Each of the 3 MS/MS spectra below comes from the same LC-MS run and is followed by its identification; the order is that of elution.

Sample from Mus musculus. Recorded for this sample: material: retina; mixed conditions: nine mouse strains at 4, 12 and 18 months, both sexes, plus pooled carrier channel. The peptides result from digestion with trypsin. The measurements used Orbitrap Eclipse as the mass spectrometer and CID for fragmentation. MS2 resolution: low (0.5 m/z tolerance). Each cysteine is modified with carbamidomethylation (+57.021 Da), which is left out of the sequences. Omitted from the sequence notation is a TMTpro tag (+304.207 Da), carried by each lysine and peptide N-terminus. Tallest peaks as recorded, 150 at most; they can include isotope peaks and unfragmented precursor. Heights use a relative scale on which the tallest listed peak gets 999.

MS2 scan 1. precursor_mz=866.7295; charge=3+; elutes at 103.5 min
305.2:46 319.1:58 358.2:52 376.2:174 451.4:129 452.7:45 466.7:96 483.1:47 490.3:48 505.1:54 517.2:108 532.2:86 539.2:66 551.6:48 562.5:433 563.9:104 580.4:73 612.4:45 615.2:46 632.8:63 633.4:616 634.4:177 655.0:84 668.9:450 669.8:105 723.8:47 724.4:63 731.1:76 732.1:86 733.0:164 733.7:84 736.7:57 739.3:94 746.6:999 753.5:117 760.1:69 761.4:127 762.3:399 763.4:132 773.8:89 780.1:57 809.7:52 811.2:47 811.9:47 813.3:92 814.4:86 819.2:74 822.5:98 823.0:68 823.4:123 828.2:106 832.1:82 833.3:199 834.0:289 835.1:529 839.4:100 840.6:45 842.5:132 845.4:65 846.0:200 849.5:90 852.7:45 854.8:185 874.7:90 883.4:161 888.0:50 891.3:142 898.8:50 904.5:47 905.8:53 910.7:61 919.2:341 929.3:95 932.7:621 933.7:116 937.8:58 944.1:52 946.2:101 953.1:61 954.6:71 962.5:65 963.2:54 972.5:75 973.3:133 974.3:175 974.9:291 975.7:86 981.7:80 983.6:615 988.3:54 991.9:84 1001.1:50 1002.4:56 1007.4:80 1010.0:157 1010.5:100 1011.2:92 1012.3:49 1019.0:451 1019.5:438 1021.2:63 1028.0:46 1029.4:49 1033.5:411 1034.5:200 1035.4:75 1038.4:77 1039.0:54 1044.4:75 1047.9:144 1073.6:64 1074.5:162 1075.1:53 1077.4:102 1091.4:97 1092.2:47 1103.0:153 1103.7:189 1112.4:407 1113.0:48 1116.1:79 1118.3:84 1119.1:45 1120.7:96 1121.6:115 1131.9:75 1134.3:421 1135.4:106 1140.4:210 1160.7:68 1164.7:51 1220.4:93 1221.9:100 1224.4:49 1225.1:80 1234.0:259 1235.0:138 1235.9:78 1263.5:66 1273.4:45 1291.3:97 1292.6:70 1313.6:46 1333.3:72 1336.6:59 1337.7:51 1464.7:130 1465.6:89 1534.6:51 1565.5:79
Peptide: NLTLWTSDTQGDEAEAGEGGEN (firm, 99%)
Identified fragments: {"746.6": "b4", "932.7": "b5", "633.4": "y7 or b3", "983.6": "b15^2", "1019.0": "b16^2", "668.9": "b9^2", "562.5": "y6", "1134.3": "y12", "1033.5": "b6", "1112.4": "b18^2", "762.3": "y8", "919.2": "b14^2", "1234.0": "b21^2", "1140.4": "b19^2", "1034.5": "b6 iso1", "833.3": "y9", "376.2": "y4", "883.4": "b13^2", "763.4": "y8 iso1", "1464.7": "b10", "761.4": "b11^2", "933.7": "b5 iso1", "1135.4": "y12 iso1", "1077.4": "y11", "1120.7": "b7", "1465.6": "b10 iso1", "532.2": "b2", "1565.5": "y16", "962.5": "y10", "1336.6": "b9", "319.1": "y3", "505.1": "y5", "358.2": "y4-H2O", "1337.7": "b9 iso1"}

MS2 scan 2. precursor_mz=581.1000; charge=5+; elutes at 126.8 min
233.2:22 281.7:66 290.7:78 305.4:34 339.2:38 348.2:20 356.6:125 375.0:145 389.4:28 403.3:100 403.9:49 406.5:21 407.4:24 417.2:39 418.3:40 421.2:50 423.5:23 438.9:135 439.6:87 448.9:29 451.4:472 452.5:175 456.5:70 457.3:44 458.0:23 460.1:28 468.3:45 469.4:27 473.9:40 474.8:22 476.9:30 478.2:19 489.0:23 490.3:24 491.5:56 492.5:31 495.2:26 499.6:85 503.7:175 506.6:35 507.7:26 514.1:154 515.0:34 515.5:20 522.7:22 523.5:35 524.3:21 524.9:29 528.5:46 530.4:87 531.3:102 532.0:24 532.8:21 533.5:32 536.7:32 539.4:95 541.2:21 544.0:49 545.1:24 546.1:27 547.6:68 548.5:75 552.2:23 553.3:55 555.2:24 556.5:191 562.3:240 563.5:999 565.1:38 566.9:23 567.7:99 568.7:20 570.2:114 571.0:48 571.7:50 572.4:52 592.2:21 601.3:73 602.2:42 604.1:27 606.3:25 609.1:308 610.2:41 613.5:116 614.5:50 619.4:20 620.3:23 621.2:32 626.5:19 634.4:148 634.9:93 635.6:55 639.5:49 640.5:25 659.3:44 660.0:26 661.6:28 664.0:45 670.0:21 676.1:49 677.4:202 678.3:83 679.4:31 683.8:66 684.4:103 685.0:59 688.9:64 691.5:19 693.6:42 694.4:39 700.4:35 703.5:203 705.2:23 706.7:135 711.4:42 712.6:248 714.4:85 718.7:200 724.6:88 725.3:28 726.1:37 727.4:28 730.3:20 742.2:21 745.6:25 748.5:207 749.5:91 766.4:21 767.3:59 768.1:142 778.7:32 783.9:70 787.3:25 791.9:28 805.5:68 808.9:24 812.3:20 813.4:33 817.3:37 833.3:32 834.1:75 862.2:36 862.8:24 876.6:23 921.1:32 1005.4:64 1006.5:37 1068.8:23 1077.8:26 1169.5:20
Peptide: WGEAGAEYVVESTGVFTTMEK via the M+2 peak (firm, 99%)
Identified fragments: {"563.5": "y2-NH3", "451.4": "y1", "609.1": "y8^2", "562.3": "y2-H2O", "748.5": "b4 or b11^2", "677.4": "b3", "452.5": "y1 iso1", "438.9": "b6^2", "678.3": "b3 iso1", "805.5": "b5", "711.4": "y3"}

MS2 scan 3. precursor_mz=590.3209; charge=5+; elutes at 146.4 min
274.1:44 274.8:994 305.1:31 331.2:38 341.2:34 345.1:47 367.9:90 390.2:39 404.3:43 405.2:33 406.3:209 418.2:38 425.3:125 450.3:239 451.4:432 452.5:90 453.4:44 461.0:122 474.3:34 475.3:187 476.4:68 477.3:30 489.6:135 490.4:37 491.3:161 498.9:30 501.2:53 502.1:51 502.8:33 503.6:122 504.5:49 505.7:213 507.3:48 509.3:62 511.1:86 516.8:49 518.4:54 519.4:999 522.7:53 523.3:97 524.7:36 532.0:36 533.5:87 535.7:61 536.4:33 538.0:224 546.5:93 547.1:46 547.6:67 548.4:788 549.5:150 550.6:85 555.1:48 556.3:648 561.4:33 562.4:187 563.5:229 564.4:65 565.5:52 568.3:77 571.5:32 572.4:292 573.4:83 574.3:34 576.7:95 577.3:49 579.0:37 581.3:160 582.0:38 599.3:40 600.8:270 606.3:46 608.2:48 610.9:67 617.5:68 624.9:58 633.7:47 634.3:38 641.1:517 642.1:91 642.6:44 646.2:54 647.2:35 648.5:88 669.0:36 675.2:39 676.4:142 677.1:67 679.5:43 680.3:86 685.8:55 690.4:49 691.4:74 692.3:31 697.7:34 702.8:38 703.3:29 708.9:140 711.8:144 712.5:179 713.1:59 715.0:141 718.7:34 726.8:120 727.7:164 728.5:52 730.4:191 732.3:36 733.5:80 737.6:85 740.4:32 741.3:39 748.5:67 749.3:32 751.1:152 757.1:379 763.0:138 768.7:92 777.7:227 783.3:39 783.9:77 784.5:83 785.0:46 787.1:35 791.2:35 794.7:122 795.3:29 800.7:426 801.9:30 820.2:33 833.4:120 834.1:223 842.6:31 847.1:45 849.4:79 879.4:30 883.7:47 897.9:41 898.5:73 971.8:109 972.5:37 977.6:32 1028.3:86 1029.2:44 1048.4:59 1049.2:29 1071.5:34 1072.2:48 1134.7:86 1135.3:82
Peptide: VAMQDATAQMAMLQFISSGLPK via the M+1 peak (good, 90%)
Identified fragments: {"274.8": "y2^2", "548.4": "y2", "641.1": "y9^2", "451.4": "y1", "777.7": "b12^2", "834.1": "b13^2", "475.3": "b2", "549.5": "y2 iso1", "711.8": "b11^2", "763.0": "y11^2", "503.6": "y7^2", "971.8": "b15^2", "452.5": "y1 iso1", "1028.3": "b16^2", "1134.7": "y8-H2O or b19-H2O^2", "849.4": "b5", "476.4": "b2 iso1", "606.3": "b3", "404.3": "b1"}